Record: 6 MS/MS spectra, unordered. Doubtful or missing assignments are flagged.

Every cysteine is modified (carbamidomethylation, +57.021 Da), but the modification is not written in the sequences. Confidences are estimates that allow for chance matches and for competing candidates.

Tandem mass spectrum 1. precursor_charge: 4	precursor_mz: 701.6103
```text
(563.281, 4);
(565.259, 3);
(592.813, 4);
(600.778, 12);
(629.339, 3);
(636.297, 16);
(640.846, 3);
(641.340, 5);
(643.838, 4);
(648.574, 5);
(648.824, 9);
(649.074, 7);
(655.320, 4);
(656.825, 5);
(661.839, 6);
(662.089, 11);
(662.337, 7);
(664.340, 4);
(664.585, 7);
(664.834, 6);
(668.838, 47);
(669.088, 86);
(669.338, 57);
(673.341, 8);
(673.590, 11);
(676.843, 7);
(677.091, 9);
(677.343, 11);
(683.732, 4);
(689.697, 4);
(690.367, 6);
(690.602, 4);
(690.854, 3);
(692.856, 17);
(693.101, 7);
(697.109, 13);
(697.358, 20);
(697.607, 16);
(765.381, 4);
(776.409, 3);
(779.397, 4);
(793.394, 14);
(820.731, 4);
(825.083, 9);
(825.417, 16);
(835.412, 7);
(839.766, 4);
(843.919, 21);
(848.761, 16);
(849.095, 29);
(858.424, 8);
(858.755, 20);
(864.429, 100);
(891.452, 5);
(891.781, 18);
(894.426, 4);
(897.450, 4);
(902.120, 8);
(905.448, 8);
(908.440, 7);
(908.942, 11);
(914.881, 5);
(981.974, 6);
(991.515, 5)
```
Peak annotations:
ion	m/z
y14(2+)	793.39
y15(2+) +T	843.92
y16(2+) +E	908.44
y17(2+) +F	981.97
y22(3+)	835.41
y23(3+) +S	864.43
y23(4+)	648.57
y24(3+) +I	902.12
y24(4+)	676.84
b21(3+)	779.40
b22(3+) +H	825.08
b23(3+) +A	848.76
b24(3+) +Q	891.45
b12-H2O(2+)	629.34
precursor-H2O(4+)	697.11
precursor-NH3(4+)	697.36
y23(4+) isotope	648.82
y23(4+) 2nd isotope	649.07
y24(4+) isotope	677.09
y24(4+) 2nd isotope	677.34
precursor-NH3(4+) isotope	697.61
b22(3+) isotope	825.42
b23(3+) isotope	849.10
y16(2+) isotope	908.94
Assignment: VISARKGEFETGFERGGQTREHAQL
Reliability: 99%

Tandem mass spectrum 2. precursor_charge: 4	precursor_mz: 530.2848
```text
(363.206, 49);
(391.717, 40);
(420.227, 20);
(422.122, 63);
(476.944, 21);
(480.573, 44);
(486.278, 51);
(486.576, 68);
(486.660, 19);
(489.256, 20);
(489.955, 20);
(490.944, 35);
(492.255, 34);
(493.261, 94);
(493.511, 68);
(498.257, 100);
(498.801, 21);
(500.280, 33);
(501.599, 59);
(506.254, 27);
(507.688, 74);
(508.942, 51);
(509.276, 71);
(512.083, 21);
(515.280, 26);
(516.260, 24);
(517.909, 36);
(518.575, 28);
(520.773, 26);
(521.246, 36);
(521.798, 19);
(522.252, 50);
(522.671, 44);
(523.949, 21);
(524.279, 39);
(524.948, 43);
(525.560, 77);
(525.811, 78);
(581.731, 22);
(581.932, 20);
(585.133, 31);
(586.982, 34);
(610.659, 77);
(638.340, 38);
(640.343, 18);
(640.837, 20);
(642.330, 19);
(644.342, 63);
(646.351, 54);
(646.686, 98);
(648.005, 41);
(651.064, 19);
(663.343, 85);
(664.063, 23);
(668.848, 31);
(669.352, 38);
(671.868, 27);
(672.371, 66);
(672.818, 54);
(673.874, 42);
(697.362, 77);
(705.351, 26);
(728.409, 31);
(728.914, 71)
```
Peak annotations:
ion	m/z
y13(2+)	640.34
y14(2+) +G	668.85
y15(2+) +G	697.36
b9(2+)	363.21
b10(2+) +G	391.72
b11(2+) +G	420.23
b17(2+)	640.84
b23(3+)	646.35
b23(3+) isotope	646.69
y14(2+) isotope	669.35
Assignment: AAARAAAAAGGGGGGGRSTKNILY
Reliability: 60%

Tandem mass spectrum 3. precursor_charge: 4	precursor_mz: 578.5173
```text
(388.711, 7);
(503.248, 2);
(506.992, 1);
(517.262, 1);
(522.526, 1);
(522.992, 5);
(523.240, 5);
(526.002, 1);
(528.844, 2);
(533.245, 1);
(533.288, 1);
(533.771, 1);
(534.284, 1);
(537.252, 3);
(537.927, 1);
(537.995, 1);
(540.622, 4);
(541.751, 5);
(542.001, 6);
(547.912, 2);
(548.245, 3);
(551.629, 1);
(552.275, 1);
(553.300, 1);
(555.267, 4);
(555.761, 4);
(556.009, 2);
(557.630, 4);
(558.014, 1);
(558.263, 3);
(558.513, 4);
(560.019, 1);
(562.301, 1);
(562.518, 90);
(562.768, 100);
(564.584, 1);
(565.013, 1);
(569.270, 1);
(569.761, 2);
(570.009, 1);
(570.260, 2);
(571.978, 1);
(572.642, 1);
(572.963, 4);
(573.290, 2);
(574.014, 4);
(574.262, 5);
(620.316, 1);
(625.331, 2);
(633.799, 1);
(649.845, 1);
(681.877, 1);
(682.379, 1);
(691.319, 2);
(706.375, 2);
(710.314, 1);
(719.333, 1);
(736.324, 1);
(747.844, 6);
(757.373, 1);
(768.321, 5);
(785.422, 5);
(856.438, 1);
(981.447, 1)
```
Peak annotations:
ion	m/z
y5	533.29
y6 +S	620.32
y7(2+) +R	388.71
y10(2+) +GGD	503.25
y13(2+) +GGF	633.80
y16(2+) +GGG	719.33
y17(2+) +G	747.84
y18(3+) +M[Oxidation]	547.91
b12(2+)	523.24
b18(2+)	768.32
b19(3+) +R	564.58
precursor-CH4SO(4+)	562.52
precursor-H2O(4+)	574.01
precursor-NH3(4+)	574.26
y18(3+) isotope	548.25
precursor-CH4SO(4+) isotope	562.77
Assignment: GGRREGGM[Oxidation]GGGGGGFGGDRSGPRGF
Reliability: 90%

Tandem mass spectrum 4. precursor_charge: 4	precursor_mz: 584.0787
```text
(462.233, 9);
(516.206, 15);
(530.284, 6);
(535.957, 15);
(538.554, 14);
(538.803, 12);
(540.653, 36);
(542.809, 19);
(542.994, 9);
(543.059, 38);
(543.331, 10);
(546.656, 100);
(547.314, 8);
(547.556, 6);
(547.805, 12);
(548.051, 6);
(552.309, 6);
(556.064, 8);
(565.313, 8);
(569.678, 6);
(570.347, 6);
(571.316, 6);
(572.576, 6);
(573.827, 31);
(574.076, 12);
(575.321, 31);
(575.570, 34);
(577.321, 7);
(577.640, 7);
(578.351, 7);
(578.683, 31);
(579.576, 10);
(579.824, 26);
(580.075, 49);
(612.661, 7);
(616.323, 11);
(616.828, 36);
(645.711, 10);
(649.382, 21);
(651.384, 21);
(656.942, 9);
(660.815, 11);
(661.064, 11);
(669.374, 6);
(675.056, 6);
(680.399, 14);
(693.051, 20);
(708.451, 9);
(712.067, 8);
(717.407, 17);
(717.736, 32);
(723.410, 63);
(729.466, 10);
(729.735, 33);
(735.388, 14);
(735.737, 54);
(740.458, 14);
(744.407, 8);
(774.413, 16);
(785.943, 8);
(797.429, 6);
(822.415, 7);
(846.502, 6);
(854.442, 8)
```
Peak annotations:
ion	m/z
y7	822.42
y16(2+)	854.44
y17(3+) +K	612.66
y19(3+) +LK	693.05
y20(3+) +Q	735.74
b12(2+)	649.38
b18(3+)	651.38
b19(3+) +S	680.40
b20(3+) +E	723.41
precursor-H2O(4+)	579.58
precursor-NH3(4+)	579.82
precursor-NH3(4+) isotope	580.08
Assignment: KQLKKGANEATKTLNRGISEF
Reliability: 90%

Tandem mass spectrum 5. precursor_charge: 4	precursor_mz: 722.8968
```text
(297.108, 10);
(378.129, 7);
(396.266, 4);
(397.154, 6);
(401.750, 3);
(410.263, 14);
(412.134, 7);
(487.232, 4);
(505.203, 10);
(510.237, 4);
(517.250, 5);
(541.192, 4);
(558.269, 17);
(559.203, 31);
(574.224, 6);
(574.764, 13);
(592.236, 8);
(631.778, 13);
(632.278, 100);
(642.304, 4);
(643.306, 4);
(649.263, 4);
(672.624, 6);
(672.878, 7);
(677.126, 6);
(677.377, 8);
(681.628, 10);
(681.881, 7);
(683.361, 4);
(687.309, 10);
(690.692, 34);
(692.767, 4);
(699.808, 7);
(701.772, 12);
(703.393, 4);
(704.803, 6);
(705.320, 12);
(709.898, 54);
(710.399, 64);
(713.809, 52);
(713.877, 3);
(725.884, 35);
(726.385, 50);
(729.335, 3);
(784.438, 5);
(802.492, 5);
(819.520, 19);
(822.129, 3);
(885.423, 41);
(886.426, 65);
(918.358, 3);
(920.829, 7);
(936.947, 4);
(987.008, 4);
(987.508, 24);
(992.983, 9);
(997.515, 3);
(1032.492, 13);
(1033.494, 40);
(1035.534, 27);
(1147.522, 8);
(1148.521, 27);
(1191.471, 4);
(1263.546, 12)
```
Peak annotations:
ion	m/z
y19(2+)	987.01
y20(2+) +P	1035.53
y20(3+)	690.69
y27(3+)	920.83
b8	819.52
b8(2+)	410.26
b21(3+)	703.39
b23(3+) +KD	784.44
b24(3+) +L	822.13
b8-NH3	802.49
b8-NH3(2+)	401.75
Assignment: KAGRPIPVPGSGQQVTQLGHVKDLSTAF
Reliability: 60%

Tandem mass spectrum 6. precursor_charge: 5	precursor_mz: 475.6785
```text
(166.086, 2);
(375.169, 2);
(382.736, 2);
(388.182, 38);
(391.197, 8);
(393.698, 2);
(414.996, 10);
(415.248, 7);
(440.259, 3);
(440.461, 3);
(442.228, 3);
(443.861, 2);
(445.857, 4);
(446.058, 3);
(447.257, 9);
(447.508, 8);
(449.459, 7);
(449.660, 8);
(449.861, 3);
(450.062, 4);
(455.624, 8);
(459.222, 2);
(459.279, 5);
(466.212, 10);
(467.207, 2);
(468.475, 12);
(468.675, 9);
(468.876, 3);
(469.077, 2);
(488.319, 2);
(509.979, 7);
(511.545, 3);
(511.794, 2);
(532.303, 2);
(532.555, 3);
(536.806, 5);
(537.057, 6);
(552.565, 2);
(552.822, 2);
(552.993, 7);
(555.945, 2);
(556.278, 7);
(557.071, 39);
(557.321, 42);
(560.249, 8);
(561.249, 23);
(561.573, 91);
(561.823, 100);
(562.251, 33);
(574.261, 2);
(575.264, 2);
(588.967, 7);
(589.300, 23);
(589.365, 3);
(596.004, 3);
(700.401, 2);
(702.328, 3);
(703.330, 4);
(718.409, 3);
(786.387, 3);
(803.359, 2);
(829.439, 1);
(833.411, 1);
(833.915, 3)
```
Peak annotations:
ion	m/z
y4	488.32
y5 +T	589.37
y6 +E	718.41
b13(3+)	455.62
b14(3+) +Y	509.98
b15(3+) +E	552.99
b16(3+) +E	596.00
y6-H2O	700.40
y7-H2O	829.44
Assignment: ARRGGVKRISGLIYEETRTVL
Reliability: 90%

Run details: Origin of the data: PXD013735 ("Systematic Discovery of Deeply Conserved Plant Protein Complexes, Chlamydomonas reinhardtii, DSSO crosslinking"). The sample was taken from Chlamydomonas reinhardtii. Co-fractionation and crosslinking mass spectrometry to discover conserved protein complexes in Chlamydomonas reinhardtii. A native cell extract was separated by size exclusion chromatography. Each fraction was crosslinked with DSSO and digested with trypsin or chymotrypsin, and each digest was run twice. Enzyme: chymotrypsin. The fragmentation method was CID, and the measurements were made on Orbitrap Fusion Lumos.